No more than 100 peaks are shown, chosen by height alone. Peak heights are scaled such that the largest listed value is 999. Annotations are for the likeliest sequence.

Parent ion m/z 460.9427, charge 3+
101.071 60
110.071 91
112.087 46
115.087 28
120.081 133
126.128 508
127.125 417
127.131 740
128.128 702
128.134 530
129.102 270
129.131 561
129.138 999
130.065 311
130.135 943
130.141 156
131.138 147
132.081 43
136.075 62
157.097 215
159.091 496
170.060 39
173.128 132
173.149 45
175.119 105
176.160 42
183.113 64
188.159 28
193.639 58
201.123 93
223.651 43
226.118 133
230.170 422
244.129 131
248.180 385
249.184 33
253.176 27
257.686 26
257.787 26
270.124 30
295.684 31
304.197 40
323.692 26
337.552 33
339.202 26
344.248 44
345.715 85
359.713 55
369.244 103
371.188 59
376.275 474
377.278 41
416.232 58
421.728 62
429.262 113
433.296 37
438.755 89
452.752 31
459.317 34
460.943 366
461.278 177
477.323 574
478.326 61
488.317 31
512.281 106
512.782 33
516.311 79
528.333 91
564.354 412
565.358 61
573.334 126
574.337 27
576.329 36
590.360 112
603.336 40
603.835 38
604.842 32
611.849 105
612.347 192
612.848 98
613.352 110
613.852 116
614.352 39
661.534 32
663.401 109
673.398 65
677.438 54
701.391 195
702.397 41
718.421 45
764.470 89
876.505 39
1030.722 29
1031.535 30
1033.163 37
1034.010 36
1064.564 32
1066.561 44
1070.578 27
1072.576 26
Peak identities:
- y1 +K(tmt), 376.28
- y2 +T, 477.32
- y3 +W, 663.40
- b1^2+ +(tmt)-R, 193.64
- b3 +FG, 590.36
- b3^2+, 295.68
- b4 +Q, 718.42
- b4^2+, 359.71
- b5^2+ +W, 452.75
- y2-H2O, 459.32
- y3-NH3^2+, 323.69
- y5-NH3^2+, 416.23
- b2-NH3, 516.31
- b3-NH3, 573.33
- b4-NH3, 701.39
- p^3+, 460.94
- immonium Q, 101.07
- immonium R-NH3, 112.09
- immonium F, 120.08
- immonium W, 159.09
- cleaved tag, 230.17
- reporter, 126.13
- reporter, 127.13
- reporter, 127.13
- reporter, 128.13
- reporter, 128.13
- reporter, 129.13
- reporter, 129.14
- reporter, 130.14
- reporter, 130.14
- reporter, 131.14
- y1 iso1, 377.28
- p^3+ iso1, 461.28
- y2 iso1, 478.33
- b3-NH3 iso1, 574.34
- b4-NH3 iso1, 702.40
Best hit: (tmt)-RFGQWTK(tmt)
Match probability: 0.98
PTMs: a TMT 6/10/11-plex tag on the N-terminus and a TMT 6/10/11-plex tag on K7; Formula: C59[13C]8H103N15[15N]2O14; Precursor mass error: -1.2 ppm; Matched intensity: 65%; Cleavages seen: 5 of 6; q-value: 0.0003

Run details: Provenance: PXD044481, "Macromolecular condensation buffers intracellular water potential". Sample origin: Mus musculus. Sample conditions: material: primary lung fibroblasts; tmt channels: control, hypoosmotic, hyperosmotic, low temperature, high temperature (duplicates) mixed in one run. The digesting enzyme was trypsin. Instrument = Q Exactive; fragmentation = HCD.